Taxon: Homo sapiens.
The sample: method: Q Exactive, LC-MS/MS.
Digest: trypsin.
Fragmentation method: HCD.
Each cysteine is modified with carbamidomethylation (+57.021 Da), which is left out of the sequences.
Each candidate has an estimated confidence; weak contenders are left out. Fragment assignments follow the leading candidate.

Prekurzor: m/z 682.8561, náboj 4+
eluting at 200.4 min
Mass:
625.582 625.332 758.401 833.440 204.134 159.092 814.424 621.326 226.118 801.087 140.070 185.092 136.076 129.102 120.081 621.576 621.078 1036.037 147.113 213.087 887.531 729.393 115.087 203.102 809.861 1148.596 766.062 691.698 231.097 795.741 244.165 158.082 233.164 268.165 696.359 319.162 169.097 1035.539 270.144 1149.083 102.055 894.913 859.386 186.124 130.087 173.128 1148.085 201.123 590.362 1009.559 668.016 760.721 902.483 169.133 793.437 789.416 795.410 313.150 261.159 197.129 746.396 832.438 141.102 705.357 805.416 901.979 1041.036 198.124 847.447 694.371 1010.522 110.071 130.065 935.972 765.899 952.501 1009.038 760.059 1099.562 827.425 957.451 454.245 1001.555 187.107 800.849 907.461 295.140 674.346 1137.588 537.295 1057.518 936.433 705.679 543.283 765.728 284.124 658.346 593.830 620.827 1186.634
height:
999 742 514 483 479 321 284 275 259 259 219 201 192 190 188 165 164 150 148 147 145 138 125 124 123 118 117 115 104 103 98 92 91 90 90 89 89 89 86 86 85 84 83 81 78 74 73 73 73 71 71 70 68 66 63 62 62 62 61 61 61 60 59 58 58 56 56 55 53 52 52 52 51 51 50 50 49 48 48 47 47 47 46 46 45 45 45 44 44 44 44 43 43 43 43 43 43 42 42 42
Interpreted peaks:
625.582 y22++++ isotope
625.332 y22++++
758.401 y20+++
833.440 y22+++
204.134 y2
801.087 y21+++
136.076 imm Y
129.102 y1-H2O
120.081 imm F
147.113 y1
213.087 b2-H2O
729.393 y19+++
203.102 a2
1148.596 y10-NH3
691.698 y18+++
231.097 b2
696.359 y6
319.162 y3
102.055 a1
186.124 y2-H2O
130.087 y1-NH3
668.016 y17+++
313.150 PQS internal
187.107 y2-NH3
295.140 PQS-H2O internal
Ranked matches: {"ETPQSLAFTRGEVFRVVDTLYDGK": "90%"}
Theoretical neutral mass: 2727.3868 Da
Share of listed intensity explained: 47%
Cleavages seen: 10 of 23
Measured neutral mass: 2727.395 Da
Residues the ladder does not order: E1-T2, F8-D18, T19-Y21